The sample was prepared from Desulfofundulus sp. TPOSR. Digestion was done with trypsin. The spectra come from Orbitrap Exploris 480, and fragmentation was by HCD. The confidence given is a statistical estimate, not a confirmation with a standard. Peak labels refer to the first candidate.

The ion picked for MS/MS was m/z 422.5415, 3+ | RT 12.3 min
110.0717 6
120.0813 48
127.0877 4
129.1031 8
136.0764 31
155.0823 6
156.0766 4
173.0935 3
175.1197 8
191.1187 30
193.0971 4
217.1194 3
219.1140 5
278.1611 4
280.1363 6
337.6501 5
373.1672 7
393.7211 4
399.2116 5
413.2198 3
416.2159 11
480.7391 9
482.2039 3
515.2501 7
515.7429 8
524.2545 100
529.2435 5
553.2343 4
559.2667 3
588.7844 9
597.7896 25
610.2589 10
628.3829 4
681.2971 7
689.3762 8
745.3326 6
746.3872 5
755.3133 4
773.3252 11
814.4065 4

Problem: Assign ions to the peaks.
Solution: 110.07 = immonium H, 120.08 = immonium F, 175.12 = y1, 191.12 = a2, 219.11 = b2, 278.16 = y4++, 399.21 = y3, 416.22 = y6++, 480.74 = y7++, 515.25 = y8-H2O++, 515.74 = y8-NH3++, 524.25 = y8++, 588.78 = y9-H2O++, 597.79 = y9++, 814.41 = y6-NH3

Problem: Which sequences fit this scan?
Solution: AFSEFERHSR, almost certain, 99%

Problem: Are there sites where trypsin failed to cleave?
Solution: It contains 1, located after R7.